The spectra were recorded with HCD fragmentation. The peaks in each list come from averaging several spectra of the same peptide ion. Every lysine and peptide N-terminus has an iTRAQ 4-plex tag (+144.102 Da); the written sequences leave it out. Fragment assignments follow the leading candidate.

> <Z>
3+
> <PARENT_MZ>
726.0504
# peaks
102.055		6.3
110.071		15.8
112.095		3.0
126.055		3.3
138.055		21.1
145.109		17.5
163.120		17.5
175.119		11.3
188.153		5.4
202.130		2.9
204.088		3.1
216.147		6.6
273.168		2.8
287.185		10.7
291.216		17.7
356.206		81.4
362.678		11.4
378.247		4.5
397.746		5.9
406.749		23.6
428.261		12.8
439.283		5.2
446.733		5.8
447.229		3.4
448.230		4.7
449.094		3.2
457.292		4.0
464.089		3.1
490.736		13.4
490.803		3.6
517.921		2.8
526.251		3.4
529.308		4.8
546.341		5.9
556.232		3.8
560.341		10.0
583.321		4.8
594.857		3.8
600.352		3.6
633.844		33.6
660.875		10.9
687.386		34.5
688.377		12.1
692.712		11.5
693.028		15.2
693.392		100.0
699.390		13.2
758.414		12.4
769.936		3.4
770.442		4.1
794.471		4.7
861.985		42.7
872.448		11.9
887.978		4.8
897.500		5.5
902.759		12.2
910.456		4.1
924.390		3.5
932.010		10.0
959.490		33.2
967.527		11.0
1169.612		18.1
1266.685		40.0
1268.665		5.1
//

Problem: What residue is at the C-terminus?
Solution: The residue is arginine (R).

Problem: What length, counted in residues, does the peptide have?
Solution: Length: 19 residues.

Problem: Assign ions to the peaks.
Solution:
- 145.109: whole tag
- 175.119: y_1+
- 188.153: a_1+
- 216.147: b_1+
- 287.185: b_2+
- 356.206: b_3-H3PO4+
- 406.749: b_6-H3PO4++
- 428.261: y_4+
- 439.283: internal-PSK-H2O
- 446.733: b_6-H2O++
- 447.229: b_6-NH3++
- 457.292: internal-PSK
- 529.308: y_5+
- 560.341: b_9-H3PO4++
- 583.321: y_6-NH3+
- 600.352: y_6+
- 633.844: y_13++
- 660.875: b_11-H3PO4++
- 687.386: y_7+
- 693.392: p-H3PO4+++
- 758.414: y_8+
- 769.936: y_14++
- 770.442: y_14++ isotope
- 861.985: y_16++
- 872.448: y_9+
- 910.456: b_6+
- 932.010: y_18-H3PO4++
- 959.490: y_10+
- 1169.612: y_12+
- 1266.685: y_13+

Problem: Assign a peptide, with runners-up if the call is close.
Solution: {"AAS(+79.97)PSKPPISNASATPVGR": "very strong"}